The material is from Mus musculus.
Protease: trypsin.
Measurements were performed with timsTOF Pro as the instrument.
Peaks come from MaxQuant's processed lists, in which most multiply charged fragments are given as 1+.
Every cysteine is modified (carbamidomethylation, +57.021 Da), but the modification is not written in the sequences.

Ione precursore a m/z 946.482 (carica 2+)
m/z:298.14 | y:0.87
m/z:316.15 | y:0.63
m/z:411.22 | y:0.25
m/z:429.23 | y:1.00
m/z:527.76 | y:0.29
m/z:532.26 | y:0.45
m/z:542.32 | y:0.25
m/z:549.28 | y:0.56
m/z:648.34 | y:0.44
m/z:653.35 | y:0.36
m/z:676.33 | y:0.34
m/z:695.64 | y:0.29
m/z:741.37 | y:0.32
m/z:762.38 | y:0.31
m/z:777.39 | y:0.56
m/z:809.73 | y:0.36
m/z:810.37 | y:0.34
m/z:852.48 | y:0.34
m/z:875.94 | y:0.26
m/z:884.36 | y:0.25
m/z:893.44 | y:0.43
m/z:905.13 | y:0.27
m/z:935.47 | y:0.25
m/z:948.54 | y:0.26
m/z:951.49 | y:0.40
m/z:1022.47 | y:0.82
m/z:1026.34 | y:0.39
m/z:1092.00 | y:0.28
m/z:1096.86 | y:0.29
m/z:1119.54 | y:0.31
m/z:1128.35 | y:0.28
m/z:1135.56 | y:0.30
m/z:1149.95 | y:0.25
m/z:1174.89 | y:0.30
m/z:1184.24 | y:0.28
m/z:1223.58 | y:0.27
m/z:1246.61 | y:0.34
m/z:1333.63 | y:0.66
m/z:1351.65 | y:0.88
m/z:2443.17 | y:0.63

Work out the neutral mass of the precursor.
Applying (m/z − 1.00728) × 2 yields 1890.949 Da.

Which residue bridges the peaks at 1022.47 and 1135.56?
The observed gap, 113.09, agrees with the residue mass of leucine or isoleucine (L/I), 113.08.

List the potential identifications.
#1 DTVLLQSLMNEVCTLR 99%

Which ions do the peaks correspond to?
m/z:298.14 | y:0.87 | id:b3-H2O
m/z:316.15 | y:0.63 | id:b3
m/z:411.22 | y:0.25 | id:b4-H2O
m/z:429.23 | y:1.00 | id:b4
m/z:527.76 | y:0.29 | id:none
m/z:532.26 | y:0.45 | id:y4-NH3
m/z:542.32 | y:0.25 | id:b5
m/z:549.28 | y:0.56 | id:y4
m/z:648.34 | y:0.44 | id:y5
m/z:653.35 | y:0.36 | id:b6-NH3
m/z:676.33 | y:0.34 | id:none
m/z:695.64 | y:0.29 | id:none
m/z:741.37 | y:0.32 | id:none
m/z:762.38 | y:0.31 | id:none
m/z:777.39 | y:0.56 | id:y6
m/z:809.73 | y:0.36 | id:none
m/z:810.37 | y:0.34 | id:none
m/z:852.48 | y:0.34 | id:b8-H2O
m/z:875.94 | y:0.26 | id:none
m/z:884.36 | y:0.25 | id:none
m/z:893.44 | y:0.43 | id:none
m/z:905.13 | y:0.27 | id:none
m/z:935.47 | y:0.25 | id:none
m/z:948.54 | y:0.26 | id:none
m/z:951.49 | y:0.40 | id:none
m/z:1022.47 | y:0.82 | id:y8
m/z:1026.34 | y:0.39 | id:none
m/z:1092.00 | y:0.28 | id:none
m/z:1096.86 | y:0.29 | id:none
m/z:1119.54 | y:0.31 | id:none
m/z:1128.35 | y:0.28 | id:none
m/z:1135.56 | y:0.30 | id:y9
m/z:1149.95 | y:0.25 | id:none
m/z:1174.89 | y:0.30 | id:none
m/z:1184.24 | y:0.28 | id:none
m/z:1223.58 | y:0.27 | id:none
m/z:1246.61 | y:0.34 | id:none
m/z:1333.63 | y:0.66 | id:y11-NH3
m/z:1351.65 | y:0.88 | id:none
m/z:2443.17 | y:0.63 | id:none